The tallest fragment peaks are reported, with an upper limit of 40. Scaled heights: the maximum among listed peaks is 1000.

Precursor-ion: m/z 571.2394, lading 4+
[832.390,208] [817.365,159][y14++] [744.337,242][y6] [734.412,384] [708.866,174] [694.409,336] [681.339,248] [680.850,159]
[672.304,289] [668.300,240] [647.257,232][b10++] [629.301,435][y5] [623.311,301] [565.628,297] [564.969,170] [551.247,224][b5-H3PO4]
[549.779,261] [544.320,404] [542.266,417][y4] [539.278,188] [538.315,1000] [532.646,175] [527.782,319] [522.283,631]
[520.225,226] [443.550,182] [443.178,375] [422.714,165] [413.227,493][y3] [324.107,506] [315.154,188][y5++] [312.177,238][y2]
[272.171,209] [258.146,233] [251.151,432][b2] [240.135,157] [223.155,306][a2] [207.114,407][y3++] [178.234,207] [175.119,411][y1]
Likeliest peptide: HLAC(+57.02)S(+79.97)PERFDASSDSETHR (confidence 98%)
Precursor error: +2.9 ppm
Explained intensity: 34%
Bond coverage: 9 of 18
Protein: Centrosomal protein of 97 kDa (Cep97, Q9CZ62)
Residues: 793-811
Taxon: Mus musculus
Neutral mass: 2280.928 Da
Order not fixed by the main ion series: H1-L2, A3-S5, P6-D10, A11-S13

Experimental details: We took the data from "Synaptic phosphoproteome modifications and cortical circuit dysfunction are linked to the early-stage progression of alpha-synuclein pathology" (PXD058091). Sample source (organism): Mus musculus. Sample conditions: strain: C57; material: sensorimotor cortex homogenate; treatment: alpha-synuclein preformed fibrils; time: 3 months post-injection; extract: phosphopeptide enrichment (PolyMAC). The peptides result from digestion with trypsin. Instrument: Orbitrap Fusion Lumos; fragmentation: HCD.